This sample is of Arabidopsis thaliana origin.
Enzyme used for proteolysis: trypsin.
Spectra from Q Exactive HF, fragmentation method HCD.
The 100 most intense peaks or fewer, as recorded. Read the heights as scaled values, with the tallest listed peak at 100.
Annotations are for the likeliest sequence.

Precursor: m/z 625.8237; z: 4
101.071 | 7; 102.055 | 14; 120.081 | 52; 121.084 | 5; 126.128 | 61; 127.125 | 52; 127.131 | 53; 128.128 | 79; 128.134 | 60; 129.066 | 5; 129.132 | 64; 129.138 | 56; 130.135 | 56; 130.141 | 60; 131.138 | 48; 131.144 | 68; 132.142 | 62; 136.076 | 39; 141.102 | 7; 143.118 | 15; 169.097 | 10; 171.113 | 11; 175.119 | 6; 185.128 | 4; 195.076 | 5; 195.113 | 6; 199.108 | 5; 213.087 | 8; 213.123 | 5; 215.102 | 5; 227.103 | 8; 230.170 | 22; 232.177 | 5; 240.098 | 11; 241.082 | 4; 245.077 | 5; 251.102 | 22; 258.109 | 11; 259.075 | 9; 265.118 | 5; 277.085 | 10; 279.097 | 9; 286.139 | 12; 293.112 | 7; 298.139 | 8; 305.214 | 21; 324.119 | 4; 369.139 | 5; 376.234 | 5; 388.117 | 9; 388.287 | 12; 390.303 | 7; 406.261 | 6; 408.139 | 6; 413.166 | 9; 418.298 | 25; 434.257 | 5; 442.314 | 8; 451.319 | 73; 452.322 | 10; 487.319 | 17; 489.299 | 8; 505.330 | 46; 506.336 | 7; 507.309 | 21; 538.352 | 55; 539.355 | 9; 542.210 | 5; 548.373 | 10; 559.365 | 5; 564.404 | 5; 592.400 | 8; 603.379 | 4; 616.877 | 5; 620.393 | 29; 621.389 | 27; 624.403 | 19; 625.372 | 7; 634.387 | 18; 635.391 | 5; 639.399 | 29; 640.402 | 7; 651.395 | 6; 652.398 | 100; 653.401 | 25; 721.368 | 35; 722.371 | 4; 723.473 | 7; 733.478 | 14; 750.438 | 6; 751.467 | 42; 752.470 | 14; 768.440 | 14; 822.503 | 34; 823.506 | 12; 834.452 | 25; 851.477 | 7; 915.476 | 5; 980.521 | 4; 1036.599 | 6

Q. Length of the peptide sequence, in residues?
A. Residues: 16.

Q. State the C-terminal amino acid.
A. Lysine [K].

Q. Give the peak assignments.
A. 451.32 (y1) | 538.35 (y2) | 639.40 (y3) | 768.44 (y4) | 915.48 (y5) | 418.30 (b1) | 505.33 (b2) | 652.40 (b3) | 751.47 (b4) | 822.50 (b5) | 1036.60 (b7) | 621.39 (y3-H2O) | 750.44 (y4-H2O) | 851.48 (y5-CH4SO) | 980.52 (y6-CH4SO) | 487.32 (b2-H2O) | 634.39 (b3-H2O) | 390.30 (a1) | 723.47 (a4) | 143.12 (int. VA-CO) | 171.11 (int. VA) | 215.10 (int. VD) | 240.10 (int. EQ-H2O) | 251.10 (int. DY-CO) | 258.11 (int. EQ) | 259.08 (int. EM(ox)-H2O) | 265.12 (int. YE-CO) | 277.09 (int. EM(ox)) | 279.10 (int. DY) | 286.14 (int. AVD) | 293.11 (int. YE) | 408.14 (int. DYE) | 101.07 (imm. Q) | 102.06 (imm. E) | 120.08 (imm. F) | 136.08 (imm. Y) | 305.21 (cleaved tag) | 126.13 (tag reporter) | 127.13 (tag reporter) | 127.13 (tag reporter) | 128.13 (tag reporter) | 128.13 (tag reporter) | 129.13 (tag reporter) | 129.14 (tag reporter) | 130.14 (tag reporter) | 130.14 (tag reporter) | 131.14 (tag reporter) | 131.14 (tag reporter) | 132.14 (tag reporter) | 121.08 (imm. F+i) | 452.32 (y1+i) | 506.34 (b2+i) | 539.36 (y2+i) | 635.39 (b3-H2O+i) | 640.40 (y3+i) | 653.40 (b3+i) | 752.47 (b4+i) | 823.51 (b5+i)

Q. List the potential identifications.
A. (tmtpro)-LSFVAVDYEQEM(ox)ETSK(tmtpro)
Est. probability: 0.99

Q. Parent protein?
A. Actin-8 (ACT8, Q96293), residues 218 to 233 (other genes whose proteins hold it: 2).

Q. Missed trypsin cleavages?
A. No.

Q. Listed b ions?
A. b1, b2, b3, b4, b5 and b7.

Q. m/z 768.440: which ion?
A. Assignment for m/z 768.440: y4, i.e. the last 4 residues (ETSK), charge 1+.